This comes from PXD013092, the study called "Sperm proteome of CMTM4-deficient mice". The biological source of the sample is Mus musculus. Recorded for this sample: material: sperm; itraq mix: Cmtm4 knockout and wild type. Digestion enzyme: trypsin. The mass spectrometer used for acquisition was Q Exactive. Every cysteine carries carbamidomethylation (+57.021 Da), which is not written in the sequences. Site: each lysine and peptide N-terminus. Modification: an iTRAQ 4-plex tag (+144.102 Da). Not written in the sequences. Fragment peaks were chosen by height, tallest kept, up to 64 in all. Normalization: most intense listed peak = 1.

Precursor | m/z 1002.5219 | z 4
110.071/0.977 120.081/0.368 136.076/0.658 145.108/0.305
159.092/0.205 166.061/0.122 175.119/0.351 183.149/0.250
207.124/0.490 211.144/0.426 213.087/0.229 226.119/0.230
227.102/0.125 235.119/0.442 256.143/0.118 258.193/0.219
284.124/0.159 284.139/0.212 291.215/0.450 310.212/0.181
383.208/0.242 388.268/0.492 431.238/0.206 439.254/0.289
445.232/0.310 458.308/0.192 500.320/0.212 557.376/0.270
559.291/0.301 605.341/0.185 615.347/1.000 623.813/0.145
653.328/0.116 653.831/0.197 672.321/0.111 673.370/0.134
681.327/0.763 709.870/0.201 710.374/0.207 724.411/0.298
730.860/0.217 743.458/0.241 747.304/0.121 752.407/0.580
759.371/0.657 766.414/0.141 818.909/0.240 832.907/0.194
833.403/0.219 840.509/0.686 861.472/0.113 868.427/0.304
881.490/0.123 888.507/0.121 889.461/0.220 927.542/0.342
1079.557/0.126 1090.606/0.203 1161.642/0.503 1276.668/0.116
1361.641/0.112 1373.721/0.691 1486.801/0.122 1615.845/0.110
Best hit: ILEDHHIDEDVGFALPHPLVELPDAYSPWVLVAR
Confidence: very high, 99%
Modifications: only the fixed ones
Cleavages seen: 24 of 33
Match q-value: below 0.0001
Source protein: Indoleamine 2,3-dioxygenase 1 (Ido1, P28776)
Species: Mus musculus
Measured neutral mass: 4006.058 Da
Order not fixed by the main ion series: L2-E3, I7-D8, L15-V20, L31-A33
Fragment annotation: 615.347 is b_4, 110.071 is imm. H, 681.327 is b_10++, 1373.721 is y_12, 840.509 is y_7, 136.076 is imm. Y, 759.371 is b_12++, 752.407 is b_5, 1161.642 is y_10, 207.124 is internal-PH-CO, 235.119 is internal-PH, 211.144 is internal-LP, 120.081 is imm. F, 175.119 is y_1, 927.542 is y_8, 445.232 is b_6++, 145.108 is tag ion, 868.427 is b_14++, 559.291 is b_8++, 724.411 is a_5, 439.254 is internal-PLVE, 557.376 is y_5, 183.149 is internal-LP-CO, 383.208 is internal-PWV, 743.458 is y_6, 213.087 is internal-PD, 889.461 is b_6, 258.193 is b_1, 833.403 is b_13++ 13C, 730.860 is b_11++, 500.320 is b_3, 284.139 is internal-PW, 159.092 is imm. W, 1090.606 is y_9, 832.907 is b_13++, 458.308 is y_4, 310.212 is internal-PLV, 284.124 is internal-PDA, 623.813 is b_9++, 673.370 is internal-PHPLVE, 1486.801 is y_13, 256.143 is internal-PW-CO, 1276.668 is y_11, 861.472 is a_6, 1361.641 is b_10, 672.321 is b_10-H2O++, 1615.845 is y_14